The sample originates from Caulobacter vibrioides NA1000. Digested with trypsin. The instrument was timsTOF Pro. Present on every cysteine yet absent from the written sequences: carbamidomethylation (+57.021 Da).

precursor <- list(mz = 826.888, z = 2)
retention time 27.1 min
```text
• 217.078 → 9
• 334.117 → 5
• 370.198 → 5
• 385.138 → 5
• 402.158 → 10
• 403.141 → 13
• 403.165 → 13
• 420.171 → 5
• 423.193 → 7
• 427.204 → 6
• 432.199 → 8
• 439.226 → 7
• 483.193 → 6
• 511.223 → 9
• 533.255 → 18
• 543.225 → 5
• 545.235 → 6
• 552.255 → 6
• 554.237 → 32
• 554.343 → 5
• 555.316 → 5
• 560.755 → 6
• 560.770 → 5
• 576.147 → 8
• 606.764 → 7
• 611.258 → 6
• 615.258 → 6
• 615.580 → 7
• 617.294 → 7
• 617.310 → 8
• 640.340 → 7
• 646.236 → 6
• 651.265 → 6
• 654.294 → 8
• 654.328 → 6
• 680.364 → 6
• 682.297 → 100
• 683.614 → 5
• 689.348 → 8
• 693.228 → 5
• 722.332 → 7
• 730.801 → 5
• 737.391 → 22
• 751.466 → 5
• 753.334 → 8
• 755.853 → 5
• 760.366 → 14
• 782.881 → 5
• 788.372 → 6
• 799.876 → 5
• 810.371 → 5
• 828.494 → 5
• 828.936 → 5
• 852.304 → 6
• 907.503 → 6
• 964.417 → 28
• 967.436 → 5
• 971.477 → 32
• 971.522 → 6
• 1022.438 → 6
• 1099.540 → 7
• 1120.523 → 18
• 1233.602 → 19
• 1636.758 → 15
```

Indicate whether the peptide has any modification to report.
None.

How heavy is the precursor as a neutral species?
Computed: 1651.761 Da. Method: (m/z − 1.00728) × 2.

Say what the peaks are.
- y2-H2O, 217.078
- y4-H2O, 402.158
- y4-NH3, 403.141
- DVMG internal, 403.165
- y4, 420.171
- b4, 423.193
- PGQGV internal, 439.226
- b11(2+), 511.223
- y5, 533.255
- b12-NH3(2+), 552.255
- b5, 554.237
- b12(2+), 560.770
- b6, 611.258
- b13(2+), 617.310
- b7, 682.297
- y7, 689.348
- b16(2+), 760.366
- b10, 964.417
- y10, 971.477
- y12, 1099.540
- b12, 1120.523
- b13, 1233.602

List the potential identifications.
{"HADVMGAPGQGVIGQTD": "near certain, 99%"}

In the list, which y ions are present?
y4, y5, y7, y10 and y12.